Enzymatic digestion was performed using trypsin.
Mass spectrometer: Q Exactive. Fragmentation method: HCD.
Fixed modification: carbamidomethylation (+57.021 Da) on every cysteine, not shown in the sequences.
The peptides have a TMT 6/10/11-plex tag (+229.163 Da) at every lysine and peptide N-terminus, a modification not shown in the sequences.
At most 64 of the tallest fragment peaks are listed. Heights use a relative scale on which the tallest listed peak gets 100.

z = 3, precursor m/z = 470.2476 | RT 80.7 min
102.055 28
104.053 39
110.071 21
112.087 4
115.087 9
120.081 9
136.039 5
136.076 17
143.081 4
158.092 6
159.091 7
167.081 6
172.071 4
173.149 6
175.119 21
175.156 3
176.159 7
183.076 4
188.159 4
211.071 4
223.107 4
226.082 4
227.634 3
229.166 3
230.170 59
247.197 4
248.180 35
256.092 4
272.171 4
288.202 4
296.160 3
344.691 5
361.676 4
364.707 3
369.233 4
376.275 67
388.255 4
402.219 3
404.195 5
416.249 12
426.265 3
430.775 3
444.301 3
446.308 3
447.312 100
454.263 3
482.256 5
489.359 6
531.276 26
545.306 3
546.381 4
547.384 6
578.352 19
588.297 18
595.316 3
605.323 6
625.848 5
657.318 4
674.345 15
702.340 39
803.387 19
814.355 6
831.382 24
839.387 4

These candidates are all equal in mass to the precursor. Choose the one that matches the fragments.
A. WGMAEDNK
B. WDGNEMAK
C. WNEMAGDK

Answer: B

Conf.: 0.99
Identified fragments: Imm-E at 102.055, Imm-M at 104.053, Imm-W at 159.091, int(GN) at 172.071, cleaved tag at 230.170, y1 at 376.275, a1 at 388.255, y5-H2O^2 at 402.219, b1 at 416.249, y2 at 447.312, b2 at 531.276, y3 at 578.352, b3 at 588.297, a4 at 674.345, b4 at 702.340, a5 at 803.387, b5-NH3 at 814.355, b5 at 831.382